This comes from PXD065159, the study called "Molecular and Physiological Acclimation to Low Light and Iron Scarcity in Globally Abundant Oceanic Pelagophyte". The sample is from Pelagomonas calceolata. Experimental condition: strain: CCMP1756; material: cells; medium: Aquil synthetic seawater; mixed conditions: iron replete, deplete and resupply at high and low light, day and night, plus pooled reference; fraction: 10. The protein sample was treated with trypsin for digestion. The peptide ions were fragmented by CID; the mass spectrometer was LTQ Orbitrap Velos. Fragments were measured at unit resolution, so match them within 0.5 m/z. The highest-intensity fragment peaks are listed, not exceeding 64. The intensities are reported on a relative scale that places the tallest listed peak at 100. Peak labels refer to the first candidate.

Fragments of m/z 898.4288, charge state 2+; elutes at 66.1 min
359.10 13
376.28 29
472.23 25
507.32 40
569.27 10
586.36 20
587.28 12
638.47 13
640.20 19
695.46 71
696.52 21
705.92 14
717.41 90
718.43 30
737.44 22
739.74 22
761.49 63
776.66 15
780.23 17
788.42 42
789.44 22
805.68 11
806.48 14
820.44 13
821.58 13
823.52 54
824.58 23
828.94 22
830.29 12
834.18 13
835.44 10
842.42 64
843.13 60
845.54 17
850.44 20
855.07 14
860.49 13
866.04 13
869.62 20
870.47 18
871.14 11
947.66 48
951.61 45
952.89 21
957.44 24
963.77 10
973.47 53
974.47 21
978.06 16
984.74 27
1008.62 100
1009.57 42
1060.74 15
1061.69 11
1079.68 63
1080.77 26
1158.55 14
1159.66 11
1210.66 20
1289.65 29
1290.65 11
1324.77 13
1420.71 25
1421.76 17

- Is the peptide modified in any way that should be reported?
  Yes, namely acetylation on the N-terminus and a TMT 6/10/11-plex tag on K15.

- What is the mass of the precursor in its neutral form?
  With 1.00728 as the proton mass, (m/z − 1.00728) × 2 = 1794.843 Da.

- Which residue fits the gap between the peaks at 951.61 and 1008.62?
  Between the peaks lies a gap of 57.01, matching glycine (G), for which the residue mass is 57.02.

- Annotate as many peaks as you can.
  * 376.28 = y1 +K[TMT6plex]
* 507.32 = y2 +M
* 638.47 = y3 +M
* 695.46 = y4 +G
* 823.52 = y5 +Q
* 951.61 = y7 +GA
* 1008.62 = y8 +G
* 1079.68 = y9 +A
* 1210.66 = y10 +M
* 1324.77 = y11 +N
* 776.66 = y13++ +NL
* 359.10 = b3 +[Acetyl]-AMN
* 472.23 = b4 +L
* 586.36 = b5 +N
* 717.41 = b6 +M
* 788.42 = b7 +A
* 845.54 = b8 +G
* 973.47 = b10 +GA
* 1158.55 = b12 +QG
* 1289.65 = b13 +M
* 1420.71 = b14 +M
* 806.48 = y5-NH3
* 569.27 = b5-NH3
* 696.52 = y4 13C
* 718.43 = b6 13C
* 789.44 = b7 13C
* 824.58 = y5 13C
* 974.47 = b10 13C
* 1009.57 = y8 13C
* 1080.77 = y9 13C
* 1159.66 = b12 13C
* 1290.65 = b13 13C
* 1421.76 = b14 13C

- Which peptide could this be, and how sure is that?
  [Acetyl]-AMNLNMAGGAQGMMK[TMT6plex], high

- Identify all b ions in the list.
  b3, b4, b5, b6, b7, b8, b10, b12, b13 and b14.

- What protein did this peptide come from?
  CCT-theta (PECAL_6P10660, A0A8J2T2J6), residues 2 to 16.

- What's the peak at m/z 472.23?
  The signal at m/z 472.23 corresponds to b4, namely the first 4 residues (AMNL), charge 1+.